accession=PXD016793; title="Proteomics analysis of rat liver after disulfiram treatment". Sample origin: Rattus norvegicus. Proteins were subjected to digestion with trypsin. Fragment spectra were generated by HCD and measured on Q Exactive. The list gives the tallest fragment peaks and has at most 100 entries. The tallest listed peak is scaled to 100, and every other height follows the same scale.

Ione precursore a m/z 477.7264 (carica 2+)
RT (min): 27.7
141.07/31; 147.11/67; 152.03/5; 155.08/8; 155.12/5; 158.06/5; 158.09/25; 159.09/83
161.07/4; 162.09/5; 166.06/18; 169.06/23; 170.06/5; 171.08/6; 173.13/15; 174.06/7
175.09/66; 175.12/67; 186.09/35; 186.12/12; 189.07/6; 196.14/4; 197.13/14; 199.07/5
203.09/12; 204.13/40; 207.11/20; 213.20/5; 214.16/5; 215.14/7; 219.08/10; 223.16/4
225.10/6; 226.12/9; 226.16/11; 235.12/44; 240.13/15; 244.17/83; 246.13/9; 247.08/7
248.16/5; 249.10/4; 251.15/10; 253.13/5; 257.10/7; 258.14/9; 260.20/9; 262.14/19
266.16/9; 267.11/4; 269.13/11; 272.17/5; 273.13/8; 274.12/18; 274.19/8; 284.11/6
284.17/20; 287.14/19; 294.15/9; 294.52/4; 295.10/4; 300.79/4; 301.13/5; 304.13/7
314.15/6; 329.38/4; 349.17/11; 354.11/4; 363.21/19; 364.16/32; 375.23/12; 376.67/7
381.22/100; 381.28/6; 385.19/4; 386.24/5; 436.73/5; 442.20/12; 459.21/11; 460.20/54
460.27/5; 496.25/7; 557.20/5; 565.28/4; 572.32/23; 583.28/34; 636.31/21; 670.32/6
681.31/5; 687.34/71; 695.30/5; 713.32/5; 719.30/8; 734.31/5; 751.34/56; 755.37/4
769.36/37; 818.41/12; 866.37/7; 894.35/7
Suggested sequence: ANWSDPHK
Probability correct: 0.99
Close rivals: none
Modifications: none | Mass error: +2.8 ppm | Share of listed intensity explained: 30% | Bond coverage: 7 of 7 | Source protein: L-xylulose reductase (Dcxr, Q920P0)
Assignments: y1 = 147.11 | a2 = 158.09 | imm W = 159.09 | b2-NH3 = 169.06 | b2 = 186.09 | y2-H2O = 266.16 | y2 = 284.17 | y3-H2O = 363.21 | y6-NH3 2+ = 376.67 | y3 = 381.22 | y6 2+ = 385.19 | y7 2+ = 442.20 | y4 = 496.25 | b5-NH3 = 557.20 | y5-H2O = 565.28 | y5 = 583.28 | y6 = 769.36